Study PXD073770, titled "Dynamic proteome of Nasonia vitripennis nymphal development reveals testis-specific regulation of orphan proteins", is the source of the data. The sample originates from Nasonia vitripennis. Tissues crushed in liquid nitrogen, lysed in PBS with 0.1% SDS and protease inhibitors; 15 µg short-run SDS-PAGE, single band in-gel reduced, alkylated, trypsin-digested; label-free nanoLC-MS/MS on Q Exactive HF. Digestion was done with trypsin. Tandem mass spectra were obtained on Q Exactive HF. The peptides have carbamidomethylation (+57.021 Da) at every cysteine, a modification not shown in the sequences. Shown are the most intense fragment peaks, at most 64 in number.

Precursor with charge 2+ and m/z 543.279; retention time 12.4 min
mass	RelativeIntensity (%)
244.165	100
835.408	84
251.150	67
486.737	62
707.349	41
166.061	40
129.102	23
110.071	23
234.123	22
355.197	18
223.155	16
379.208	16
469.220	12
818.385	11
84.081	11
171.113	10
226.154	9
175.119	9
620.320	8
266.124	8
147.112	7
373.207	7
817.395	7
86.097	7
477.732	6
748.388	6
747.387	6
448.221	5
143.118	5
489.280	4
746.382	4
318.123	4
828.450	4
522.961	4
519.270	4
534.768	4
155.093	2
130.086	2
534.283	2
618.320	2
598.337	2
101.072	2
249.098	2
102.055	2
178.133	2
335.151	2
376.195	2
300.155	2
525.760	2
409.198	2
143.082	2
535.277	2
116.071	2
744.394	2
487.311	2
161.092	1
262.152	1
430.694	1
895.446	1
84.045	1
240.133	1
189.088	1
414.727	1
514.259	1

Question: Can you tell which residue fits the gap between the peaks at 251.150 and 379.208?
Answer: The interval measures 128.058 and matches glutamine (Q), residue mass 128.059.

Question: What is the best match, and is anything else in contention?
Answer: IHQSTAICR
ID confidence: high

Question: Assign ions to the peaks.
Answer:
mz,ion
84.05,immonium Q-NH3
86.10,immonium L/I
101.07,immonium Q
110.07,immonium H
161.09,internal ST-CO
175.12,y1
189.09,internal ST
223.16,a2
251.15,b2
266.12,internal HQ
318.12,y2-NH3
335.15,y2
373.21,internal STAI
379.21,b3
409.20,y7-H2O++
477.73,y8-H2O++
486.74,y8++
519.27,y4
534.77,prec-NH3++
620.32,y5
707.35,y6
817.40,y7-H2O
818.39,y7-NH3
835.41,y7

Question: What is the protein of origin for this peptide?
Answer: glutathione transferase (100115049, A0A7M6US12), residues 61 to 69.

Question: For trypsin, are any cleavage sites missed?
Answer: None present.